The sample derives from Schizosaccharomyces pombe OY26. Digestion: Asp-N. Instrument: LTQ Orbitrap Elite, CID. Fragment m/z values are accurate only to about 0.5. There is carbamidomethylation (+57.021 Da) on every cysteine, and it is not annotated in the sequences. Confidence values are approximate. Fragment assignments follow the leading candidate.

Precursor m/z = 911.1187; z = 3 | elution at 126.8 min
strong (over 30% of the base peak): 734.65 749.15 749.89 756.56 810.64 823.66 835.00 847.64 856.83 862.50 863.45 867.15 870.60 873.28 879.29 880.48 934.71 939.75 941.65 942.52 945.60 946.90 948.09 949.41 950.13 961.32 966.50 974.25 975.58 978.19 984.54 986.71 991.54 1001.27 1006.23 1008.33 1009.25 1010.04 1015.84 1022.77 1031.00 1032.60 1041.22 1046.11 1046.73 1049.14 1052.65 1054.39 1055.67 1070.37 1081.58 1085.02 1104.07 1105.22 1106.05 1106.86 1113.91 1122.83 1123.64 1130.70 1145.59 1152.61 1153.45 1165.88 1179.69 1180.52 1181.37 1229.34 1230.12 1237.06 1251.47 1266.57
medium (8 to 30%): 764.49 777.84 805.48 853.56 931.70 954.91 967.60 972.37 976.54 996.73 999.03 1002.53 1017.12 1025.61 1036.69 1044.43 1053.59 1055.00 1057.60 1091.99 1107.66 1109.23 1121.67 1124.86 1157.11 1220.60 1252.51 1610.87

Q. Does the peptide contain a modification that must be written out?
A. No.

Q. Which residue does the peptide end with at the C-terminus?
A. Residue: glycine (G).

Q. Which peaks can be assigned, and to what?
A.
- 880.48: y8
- 1008.33: y9
- 1121.67: y10
- 1220.60: y11
- 984.54: y17^2
- 1041.22: y18^2
- 1105.22: y19^2
- 764.49: b6
- 756.56: b12^2
- 1610.87: b13
- 1054.39: b17^2
- 1179.69: b19^2
- 1229.34: b20^2
- 853.56: b14-H2O^2
- 1251.47: b10 or y21^2
- 1009.25: y9 13C

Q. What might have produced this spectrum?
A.
#1 DDYEKLCEVVMEVLQKQHIVQAG	99%

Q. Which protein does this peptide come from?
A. Probable importin subunit beta-4 (kap123, O60100), residues 779 to 801.